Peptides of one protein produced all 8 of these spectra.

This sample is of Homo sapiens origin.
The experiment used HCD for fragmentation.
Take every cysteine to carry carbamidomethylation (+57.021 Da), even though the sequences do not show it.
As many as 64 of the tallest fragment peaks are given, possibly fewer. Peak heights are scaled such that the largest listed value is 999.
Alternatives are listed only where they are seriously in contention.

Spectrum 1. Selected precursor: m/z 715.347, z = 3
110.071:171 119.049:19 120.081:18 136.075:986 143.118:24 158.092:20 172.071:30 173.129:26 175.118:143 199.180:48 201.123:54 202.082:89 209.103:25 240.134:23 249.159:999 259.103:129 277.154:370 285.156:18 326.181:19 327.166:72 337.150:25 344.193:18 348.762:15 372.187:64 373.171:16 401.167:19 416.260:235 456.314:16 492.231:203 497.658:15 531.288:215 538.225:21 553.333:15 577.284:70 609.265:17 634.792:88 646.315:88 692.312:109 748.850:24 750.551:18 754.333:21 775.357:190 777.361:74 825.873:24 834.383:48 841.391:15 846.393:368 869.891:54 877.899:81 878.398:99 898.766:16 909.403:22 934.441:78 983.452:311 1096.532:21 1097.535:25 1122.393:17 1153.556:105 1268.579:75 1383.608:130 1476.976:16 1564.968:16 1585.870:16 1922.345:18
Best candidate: YIISNGIDDGLHAEDDQLR
Confidence in the match: firm
Annotation: 110.07 [imm(H)], 136.08 [imm(Y)], 158.09 [y(1)-17], 172.07 [int. NG], 173.13 [int. IS-28], 175.12 [y(1)], 201.12 [int. IS], 202.08 [int. SN], 209.10 [int. HA], 249.16 [a(2)], 259.10 [int. SNG], 277.15 [b(2)], 285.16 [int. NGI], 372.19 [int. ISNG], 401.17 [int. GIDD], 416.26 [y(3)], 492.23 [y(8)(2+)], 531.29 [y(4)], 577.28 [y(10)(2+)], 634.79 [y(11)(2+)], 646.32 [y(5)], 692.31 [y(12)(2+)], 748.85 [y(13)(2+)], 775.36 [y(6)], 777.36 [y(14)(2+)], 825.87 [y(15)-17(2+)], 834.38 [y(15)(2+)], 846.39 [y(7)], 877.90 [y(16)(2+)], 878.40 [y(16)(2+) iso1], 934.44 [y(17)(2+)], 983.45 [y(8)], 1096.53 [y(9)], 1097.54 [y(9) iso1], 1153.56 [y(10)], 1268.58 [y(11)], 1383.61 [y(12)]

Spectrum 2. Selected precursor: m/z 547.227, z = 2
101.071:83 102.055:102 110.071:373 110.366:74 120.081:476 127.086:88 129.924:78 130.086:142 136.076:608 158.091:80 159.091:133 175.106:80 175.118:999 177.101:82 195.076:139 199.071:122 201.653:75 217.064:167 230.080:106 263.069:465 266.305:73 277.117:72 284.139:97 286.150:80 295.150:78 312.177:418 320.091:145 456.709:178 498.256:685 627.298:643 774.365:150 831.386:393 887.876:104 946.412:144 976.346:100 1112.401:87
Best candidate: M[Oxidation]DGFEWHR
Confidence in the match: firm
Annotation: 102.06 [imm(E)], 110.07 [imm(H)], 120.08 [imm(F)], 158.09 [y(1)-17], 159.09 [imm(W)], 175.12 [y(1)], 199.07 [b(2)-64], 263.07 [b(2)], 277.12 [int. FE], 295.15 [y(2)-17], 312.18 [y(2)], 320.09 [b(3)], 498.26 [y(3)], 627.30 [y(4)], 774.37 [y(5)], 831.39 [y(6)], 946.41 [y(7)]

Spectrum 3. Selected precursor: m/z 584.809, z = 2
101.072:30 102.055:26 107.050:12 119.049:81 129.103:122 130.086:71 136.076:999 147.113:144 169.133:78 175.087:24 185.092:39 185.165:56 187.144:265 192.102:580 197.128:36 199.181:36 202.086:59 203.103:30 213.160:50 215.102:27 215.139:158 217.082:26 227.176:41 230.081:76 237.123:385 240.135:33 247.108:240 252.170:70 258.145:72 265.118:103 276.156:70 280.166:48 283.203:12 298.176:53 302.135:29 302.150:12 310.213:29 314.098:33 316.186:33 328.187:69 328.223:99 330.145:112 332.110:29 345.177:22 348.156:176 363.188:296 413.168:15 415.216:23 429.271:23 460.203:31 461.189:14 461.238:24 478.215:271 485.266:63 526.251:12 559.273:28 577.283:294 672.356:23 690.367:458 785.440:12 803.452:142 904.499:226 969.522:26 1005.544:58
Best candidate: YTTILVDSEK
Confidence in the match: firm
Annotation: 102.06 [imm(E)], 129.10 [y(1)-18], 130.09 [y(1)-17], 136.08 [imm(Y)], 147.11 [y(1)], 185.09 [int. TT-18], 185.17 [int. LV-28], 187.14 [int. TI-28], 197.13 [int. TI-18], 199.18 [int. IL-28], 203.10 [int. TT], 213.16 [int. LV], 215.10 [int. VD], 215.14 [int. TI], 217.08 [int. SE], 227.18 [int. IL], 237.12 [a(2)], 247.11 [b(2)-18], 258.15 [y(2)-18], 265.12 [b(2)], 276.16 [y(2)], 298.18 [int. TTI-18], 302.14 [int. VDS], 310.21 [int. TIL-18], 314.10 [int. DSE-18], 316.19 [int. TTI], 328.19 [int. LVD], 328.22 [int. TIL], 332.11 [int. DSE], 345.18 [y(3)-18], 348.16 [b(3)-18], 363.19 [y(3)], 415.22 [int. LVDS], 429.27 [int. TTIL], 460.20 [y(4)-18], 461.19 [y(4)-17], 461.24 [b(4)-18], 478.22 [y(4)], 559.27 [y(5)-18], 577.28 [y(5)], 672.36 [y(6)-18], 690.37 [y(6)], 785.44 [y(7)-18], 803.45 [y(7)], 904.50 [y(8)], 1005.54 [y(9)]

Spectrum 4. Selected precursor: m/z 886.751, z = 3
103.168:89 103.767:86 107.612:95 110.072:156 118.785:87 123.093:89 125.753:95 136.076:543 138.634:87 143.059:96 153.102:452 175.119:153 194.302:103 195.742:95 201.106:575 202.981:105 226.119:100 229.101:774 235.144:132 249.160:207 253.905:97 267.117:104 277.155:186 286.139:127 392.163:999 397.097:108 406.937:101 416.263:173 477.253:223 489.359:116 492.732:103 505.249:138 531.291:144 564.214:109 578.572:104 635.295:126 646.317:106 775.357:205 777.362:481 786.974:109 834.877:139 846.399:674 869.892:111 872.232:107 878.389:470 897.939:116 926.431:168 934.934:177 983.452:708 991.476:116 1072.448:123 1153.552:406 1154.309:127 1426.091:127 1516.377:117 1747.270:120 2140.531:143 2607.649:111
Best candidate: GDLPMYIISN[Deamidated]GIDDGLHAEDDQLR
Confidence in the match: firm
Annotation: 110.07 [imm(H)], 136.08 [imm(Y)], 175.12 [y(1)], 201.11 [int. PM-28], 229.10 [int. PM], 249.16 [int. YI-28], 277.16 [int. YI], 286.14 [b(3)], 392.16 [int. PMY], 416.26 [y(3)], 505.25 [int. LPMY], 531.29 [y(4)], 646.32 [y(5)], 775.36 [y(6)], 777.36 [y(14)(2+)], 834.88 [y(15)(2+)], 846.40 [y(7)], 878.39 [y(16)(2+)], 934.93 [y(17)(2+)], 983.45 [y(8)], 991.48 [y(18)(2+)], 1153.55 [y(10)]

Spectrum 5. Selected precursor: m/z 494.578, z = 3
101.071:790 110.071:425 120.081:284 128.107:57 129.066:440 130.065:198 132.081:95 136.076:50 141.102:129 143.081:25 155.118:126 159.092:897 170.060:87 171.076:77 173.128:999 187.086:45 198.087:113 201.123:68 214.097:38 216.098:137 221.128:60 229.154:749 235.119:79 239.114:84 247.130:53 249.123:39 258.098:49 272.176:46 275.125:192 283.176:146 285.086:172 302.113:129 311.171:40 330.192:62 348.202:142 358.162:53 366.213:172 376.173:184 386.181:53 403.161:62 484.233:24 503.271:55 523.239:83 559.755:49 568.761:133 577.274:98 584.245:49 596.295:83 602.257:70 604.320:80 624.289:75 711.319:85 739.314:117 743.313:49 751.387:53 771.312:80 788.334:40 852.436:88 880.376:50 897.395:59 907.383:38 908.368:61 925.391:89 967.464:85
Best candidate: GASIWDTFTHHPL
Confidence in the match: firm
Annotation: 101.07 [a(2)], 110.07 [imm(H)], 120.08 [imm(F)], 129.07 [b(2)], 159.09 [imm(W)], 173.13 [int. SI-28], 198.09 [b(3)-18], 201.12 [int. SI], 216.10 [b(3)], 221.13 [int. TF-28], 229.15 [y(2)], 235.12 [int. HP], 239.11 [int. TH], 247.13 [int. HH-28], 249.12 [int. TF], 275.13 [int. HH], 302.11 [int. WD], 311.17 [b(4)-18], 348.20 [y(3)-18], 358.16 [int. THH-18], 366.21 [y(3)], 376.17 [int. THH], 386.18 [int. FTH], 403.16 [int. WDT], 484.23 [y(8)(2+)], 503.27 [y(4)], 523.24 [int. FTHH], 577.27 [y(9)(2+)], 604.32 [y(5)], 751.39 [y(6)], 852.44 [y(7)], 967.46 [y(8)]

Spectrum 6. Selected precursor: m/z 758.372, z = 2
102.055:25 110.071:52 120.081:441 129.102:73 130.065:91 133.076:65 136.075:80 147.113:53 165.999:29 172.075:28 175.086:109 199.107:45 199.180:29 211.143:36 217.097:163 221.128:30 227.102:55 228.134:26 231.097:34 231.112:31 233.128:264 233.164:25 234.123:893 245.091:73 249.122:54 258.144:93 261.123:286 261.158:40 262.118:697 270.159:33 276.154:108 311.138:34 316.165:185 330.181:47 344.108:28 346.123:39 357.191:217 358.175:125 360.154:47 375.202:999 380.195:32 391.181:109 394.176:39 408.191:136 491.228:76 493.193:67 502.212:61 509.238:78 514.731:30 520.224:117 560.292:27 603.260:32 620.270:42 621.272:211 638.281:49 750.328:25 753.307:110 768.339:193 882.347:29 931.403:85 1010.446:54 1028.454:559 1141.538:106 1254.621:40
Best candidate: NFLLPYFTEDEK
Confidence in the match: firm
Annotation: 102.06 [imm(E)], 120.08 [imm(F)], 129.10 [y(1)-18], 136.08 [imm(Y)], 147.11 [y(1)], 211.14 [int. LP], 221.13 [int. FT-28], 231.10 [int. TE], 231.11 [int. FT-18], 233.13 [int. PY-28], 233.16 [int. FL-28], 234.12 [a(2)], 245.09 [b(2)-17], 249.12 [int. FT], 258.14 [y(2)-18], 261.12 [int. PY], 261.16 [int. FL], 262.12 [b(2)], 276.15 [y(2)], 311.14 [int. YF], 346.12 [int. TED], 357.19 [b(3)-18], 358.18 [b(3)-17], 375.20 [b(3)], 391.18 [y(3)], 408.19 [int. PYF], 493.19 [int. FTED], 502.21 [y(4)-18], 509.24 [int. PYFT], 514.73 [y(8)(2+)], 520.22 [y(4)], 603.26 [y(5)-18], 621.27 [y(5)], 638.28 [int. PYFTE], 750.33 [y(6)-18], 753.31 [int. PYFTED], 768.34 [y(6)], 931.40 [y(7)], 1010.45 [y(8)-18], 1028.45 [y(8)], 1141.54 [y(9)], 1254.62 [y(10)]

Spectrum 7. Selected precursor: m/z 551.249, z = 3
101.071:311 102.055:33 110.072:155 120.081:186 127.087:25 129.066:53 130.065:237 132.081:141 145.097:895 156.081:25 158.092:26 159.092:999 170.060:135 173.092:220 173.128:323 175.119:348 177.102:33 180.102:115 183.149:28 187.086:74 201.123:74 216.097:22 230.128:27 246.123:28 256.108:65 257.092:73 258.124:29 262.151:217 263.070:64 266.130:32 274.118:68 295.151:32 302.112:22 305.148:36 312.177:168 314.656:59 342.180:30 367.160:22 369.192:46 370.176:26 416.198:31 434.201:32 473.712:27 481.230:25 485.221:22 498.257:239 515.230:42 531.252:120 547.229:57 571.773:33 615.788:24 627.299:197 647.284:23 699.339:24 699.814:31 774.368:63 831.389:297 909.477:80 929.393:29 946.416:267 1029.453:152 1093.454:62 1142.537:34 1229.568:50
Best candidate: TAWSLM[Oxidation]DGFEWHR
Confidence in the match: firm
Annotation: 102.06 [imm(E)], 110.07 [imm(H)], 120.08 [imm(F)], 145.10 [a(2)], 158.09 [y(1)-17], 159.09 [imm(W)], 173.09 [b(2)], 173.13 [int. SL-28], 175.12 [y(1)], 201.12 [int. SL], 230.13 [int. AW-28], 246.12 [int. WS-28], 256.11 [int. WS-18], 258.12 [int. AW], 263.07 [int. M[Oxidation]D], 274.12 [int. WS], 295.15 [y(2)-17], 305.15 [y(4)-18(2+)], 312.18 [y(2)], 416.20 [y(6)(2+)], 473.71 [y(7)(2+)], 481.23 [y(3)-17], 498.26 [y(3)], 515.23 [y(8)-64(2+)], 547.23 [y(8)(2+)], 627.30 [y(4)], 647.28 [y(10)(2+)], 774.37 [y(5)], 831.39 [y(6)], 929.39 [y(7)-17], 946.42 [y(7)], 1029.45 [y(8)-64], 1093.45 [y(8)], 1142.54 [y(9)-64], 1229.57 [y(10)-64]

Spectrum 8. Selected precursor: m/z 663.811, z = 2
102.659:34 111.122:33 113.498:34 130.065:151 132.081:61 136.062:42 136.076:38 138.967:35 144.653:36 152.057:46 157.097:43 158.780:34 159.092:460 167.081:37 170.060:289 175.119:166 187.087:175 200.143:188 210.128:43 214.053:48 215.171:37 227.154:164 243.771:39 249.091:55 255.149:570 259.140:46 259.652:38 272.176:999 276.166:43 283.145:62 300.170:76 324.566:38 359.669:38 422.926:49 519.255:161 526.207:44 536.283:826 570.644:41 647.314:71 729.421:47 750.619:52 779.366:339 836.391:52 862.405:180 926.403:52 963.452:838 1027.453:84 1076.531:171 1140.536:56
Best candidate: WITM[Oxidation]NEPYTR
Confidence in the match: firm
Annotation: 136.08 [imm(Y)], 159.09 [imm(W)], 175.12 [y(1)], 249.09 [int. TM[Oxidation]], 259.14 [y(2)-17], 272.18 [a(2)], 276.17 [y(2)], 300.17 [b(2)], 519.26 [y(4)-17], 536.28 [y(4)], 647.31 [y(5)-18], 779.37 [y(6)], 862.41 [y(7)-64], 926.40 [y(7)], 963.45 [y(8)-64], 1027.45 [y(8)], 1076.53 [y(9)-64], 1140.54 [y(9)]

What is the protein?
Klotho (KL, Q9UEF7).

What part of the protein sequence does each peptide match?
GASIWDTFTHHPL (86-98), TAWSLMDGFEWHR (456-468), MDGFEWHR (461-468), WITMNEPYTR (684-693), NFLLPYFTEDEK (783-794), YTTILVDSEK (809-818), GDLPMYIISNGIDDGLHAEDDQLR (864-887), YIISNGIDDGLHAEDDQLR (869-887).

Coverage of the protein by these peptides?
covered=82; length=1012 residues; coverage=8%